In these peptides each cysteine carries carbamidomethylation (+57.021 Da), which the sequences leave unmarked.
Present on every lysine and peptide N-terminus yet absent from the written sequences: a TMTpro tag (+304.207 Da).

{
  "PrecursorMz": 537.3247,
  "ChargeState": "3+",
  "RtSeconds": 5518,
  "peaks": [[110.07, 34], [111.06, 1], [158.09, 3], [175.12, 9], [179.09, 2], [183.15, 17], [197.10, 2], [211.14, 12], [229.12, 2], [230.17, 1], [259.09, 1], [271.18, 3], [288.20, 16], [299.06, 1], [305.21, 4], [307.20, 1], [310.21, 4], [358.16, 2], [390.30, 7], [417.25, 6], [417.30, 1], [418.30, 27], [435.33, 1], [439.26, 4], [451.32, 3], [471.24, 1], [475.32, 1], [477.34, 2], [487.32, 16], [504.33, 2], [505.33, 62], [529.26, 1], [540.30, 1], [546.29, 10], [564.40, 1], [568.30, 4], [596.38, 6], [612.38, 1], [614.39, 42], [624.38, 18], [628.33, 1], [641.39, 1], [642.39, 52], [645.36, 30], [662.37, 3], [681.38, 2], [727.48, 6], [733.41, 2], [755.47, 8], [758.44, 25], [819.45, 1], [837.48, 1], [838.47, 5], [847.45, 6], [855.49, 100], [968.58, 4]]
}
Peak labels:
| m/z | ion |
|---|---|
| 110.07 | immonium H |
| 158.09 | y1-NH3 |
| 175.12 | y1 |
| 183.15 | internal-LP-CO |
| 211.14 | internal-LP |
| 229.12 | internal-VE |
| 259.09 | internal-EE |
| 271.18 | y2-NH3 |
| 288.20 | y2 |
| 305.21 | whole tag |
| 310.21 | internal-PLV |
| 358.16 | internal-VEE |
| 390.30 | a1 |
| 417.25 | y3 |
| 418.30 | b1 |
| 439.26 | internal-PLVE |
| 471.24 | internal-LVEE |
| 477.34 | a2 |
| 487.32 | b2-H2O |
| 505.33 | b2 |
| 529.26 | y4-NH3 |
| 546.29 | y4 |
| 568.30 | internal-PLVEE |
| 614.39 | a3 |
| 624.38 | b3-H2O |
| 628.33 | y5-NH3 |
| 642.39 | b3 |
| 645.36 | y5 |
| 681.38 | internal-PLVEEL |
| 727.48 | a4 |
| 755.47 | b4 |
| 758.44 | y6 |
| 837.48 | y7-H2O |
| 838.47 | y7-NH3 |
| 855.49 | y7 |
| 968.58 | y8 |
Top hit: ISHLPLVEELR
Confidence: confident
Modified residues: only the fixed ones
Theoretical neutral mass: 1608.9524 Da
Precursor mass error: -0.1 ppm
Explained intensity: 93%
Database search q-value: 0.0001
Organism: Mus musculus

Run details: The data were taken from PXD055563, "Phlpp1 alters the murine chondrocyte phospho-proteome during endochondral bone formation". Sample species: Mus musculus. Sample details: material: chondrocytes; extract: total protein (unenriched); fraction: 08. The proteins were cleaved with trypsin. MS instrument: Orbitrap Fusion Lumos.